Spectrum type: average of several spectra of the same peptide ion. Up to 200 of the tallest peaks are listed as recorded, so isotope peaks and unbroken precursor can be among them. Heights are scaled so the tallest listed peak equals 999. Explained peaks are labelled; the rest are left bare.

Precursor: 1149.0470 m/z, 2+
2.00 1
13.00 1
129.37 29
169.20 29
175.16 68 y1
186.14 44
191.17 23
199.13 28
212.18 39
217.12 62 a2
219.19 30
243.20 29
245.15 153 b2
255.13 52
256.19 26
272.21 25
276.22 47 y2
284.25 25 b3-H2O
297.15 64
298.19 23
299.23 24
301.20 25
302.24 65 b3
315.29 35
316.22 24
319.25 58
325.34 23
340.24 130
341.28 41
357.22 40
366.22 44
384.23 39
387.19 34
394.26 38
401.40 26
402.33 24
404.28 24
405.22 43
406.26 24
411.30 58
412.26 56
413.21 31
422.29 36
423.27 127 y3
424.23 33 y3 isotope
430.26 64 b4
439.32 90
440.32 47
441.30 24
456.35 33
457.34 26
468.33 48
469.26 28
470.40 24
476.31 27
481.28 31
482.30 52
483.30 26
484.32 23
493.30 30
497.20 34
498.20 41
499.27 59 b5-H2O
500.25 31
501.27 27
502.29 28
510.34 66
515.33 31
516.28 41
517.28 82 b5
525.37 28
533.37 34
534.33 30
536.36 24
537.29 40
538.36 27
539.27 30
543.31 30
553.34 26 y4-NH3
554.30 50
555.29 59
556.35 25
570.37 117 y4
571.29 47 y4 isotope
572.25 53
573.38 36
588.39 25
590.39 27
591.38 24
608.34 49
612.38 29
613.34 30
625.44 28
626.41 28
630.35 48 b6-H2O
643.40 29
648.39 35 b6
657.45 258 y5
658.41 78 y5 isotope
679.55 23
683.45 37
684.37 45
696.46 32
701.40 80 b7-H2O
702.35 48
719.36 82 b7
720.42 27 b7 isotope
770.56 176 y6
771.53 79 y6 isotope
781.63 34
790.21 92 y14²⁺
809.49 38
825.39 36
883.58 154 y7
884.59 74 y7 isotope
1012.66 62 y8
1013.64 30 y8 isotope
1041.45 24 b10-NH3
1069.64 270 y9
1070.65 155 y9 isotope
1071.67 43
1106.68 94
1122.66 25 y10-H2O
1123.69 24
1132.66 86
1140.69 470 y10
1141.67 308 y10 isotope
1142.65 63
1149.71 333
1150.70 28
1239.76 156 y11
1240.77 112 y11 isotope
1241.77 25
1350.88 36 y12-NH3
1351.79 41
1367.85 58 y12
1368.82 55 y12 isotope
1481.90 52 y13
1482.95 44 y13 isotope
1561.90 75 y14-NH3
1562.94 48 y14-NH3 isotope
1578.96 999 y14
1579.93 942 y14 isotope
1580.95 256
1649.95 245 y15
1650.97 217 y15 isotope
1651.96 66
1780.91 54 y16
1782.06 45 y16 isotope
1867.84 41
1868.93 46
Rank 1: DEGQSMAPNQVAGEILSFFTR - secure
Modifications: none
Cleavages seen: 19 of 20

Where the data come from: The sample originates from Zea mays. The technique used to fragment the peptides was HCD. Fragment tolerance: 0.5 m/z.